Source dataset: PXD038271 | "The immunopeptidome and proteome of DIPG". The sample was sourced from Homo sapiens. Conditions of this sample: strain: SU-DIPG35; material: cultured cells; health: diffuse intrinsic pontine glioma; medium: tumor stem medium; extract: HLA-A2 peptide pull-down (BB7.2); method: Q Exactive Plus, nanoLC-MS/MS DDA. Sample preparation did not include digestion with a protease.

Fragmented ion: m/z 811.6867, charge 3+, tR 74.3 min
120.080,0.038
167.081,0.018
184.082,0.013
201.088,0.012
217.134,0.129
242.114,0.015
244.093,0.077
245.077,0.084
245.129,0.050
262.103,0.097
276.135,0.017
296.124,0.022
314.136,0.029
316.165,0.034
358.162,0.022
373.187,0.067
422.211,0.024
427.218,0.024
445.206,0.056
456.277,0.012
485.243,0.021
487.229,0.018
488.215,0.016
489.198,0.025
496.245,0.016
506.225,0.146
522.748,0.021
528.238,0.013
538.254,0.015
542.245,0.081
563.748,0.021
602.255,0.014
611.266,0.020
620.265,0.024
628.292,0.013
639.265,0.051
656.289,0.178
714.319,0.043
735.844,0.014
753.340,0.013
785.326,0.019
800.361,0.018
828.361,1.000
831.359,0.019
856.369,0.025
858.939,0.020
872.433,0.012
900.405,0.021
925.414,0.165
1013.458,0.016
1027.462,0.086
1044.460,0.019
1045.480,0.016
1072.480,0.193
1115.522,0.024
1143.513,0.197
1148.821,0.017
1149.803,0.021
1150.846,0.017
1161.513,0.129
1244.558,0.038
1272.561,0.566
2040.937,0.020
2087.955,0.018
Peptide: [Acetyl]-AQSRDGGNPFAEPSELDNPFQD
Assignment confidence: near certain
Also possible: -
PTMs: acetylation on the N-terminus; Chemical formula: C103H149N29O40; Calculated monoisotopic mass: 2432.0517 Da; Cleavages seen: 11 of 21; Protein match: Secretory carrier-associated membrane protein 3 (SCAMP3, O14828); Residues: 2-23; Stretches of unproven order: A1-Q2, S3-R4, D5-G7, P13-D17, P19-F20, Q21-D22
Peak annotations:
120.080,0.038 Imm-F
167.081,0.018 unknown
184.082,0.013 unknown
201.088,0.012 internal AE
217.134,0.129 internal PF-CO
242.114,0.015 b2
244.093,0.077 y2-H2O
245.077,0.084 y2-NH3
245.129,0.050 internal PF
262.103,0.097 y2
276.135,0.017 internal FQ
296.124,0.022 internal EPS-H2O
314.136,0.029 internal EPS
316.165,0.034 internal PFA
358.162,0.022 internal ELD
373.187,0.067 internal PFQ
422.211,0.024 unknown
427.218,0.024 internal PSEL
445.206,0.056 internal PFAE
456.277,0.012 unknown
485.243,0.021 b4
487.229,0.018 internal QSRD
488.215,0.016 y4-H2O
489.198,0.025 y4-NH3
496.245,0.016 unknown
506.225,0.146 y4
522.748,0.021 unknown
528.238,0.013 b10-NH3²⁺
538.254,0.015 unknown
542.245,0.081 internal PSELD
563.748,0.021 b11-NH3²⁺
602.255,0.014 y5-H2O
611.266,0.020 unknown
620.265,0.024 y5
628.292,0.013 unknown
639.265,0.051 unknown
656.289,0.178 internal PSELDN
714.319,0.043 b7
735.844,0.014 unknown
753.340,0.013 unknown
785.326,0.019 unknown
800.361,0.018 a8
828.361,1.000 b8
831.359,0.019 y7-NH3
856.369,0.025 unknown
858.939,0.020 unknown
872.433,0.012 unknown
900.405,0.021 unknown
925.414,0.165 b9
1013.458,0.016 unknown
1027.462,0.086 unknown
1044.460,0.019 y19-NH3²⁺
1045.480,0.016 unknown
1072.480,0.193 b10
1115.522,0.024 a11
1143.513,0.197 b11
1148.821,0.017 unknown
1149.803,0.021 unknown
1150.846,0.017 unknown
1161.513,0.129 y10
1244.558,0.038 a12
1272.561,0.566 b12
2040.937,0.020 unknown
2087.955,0.018 unknown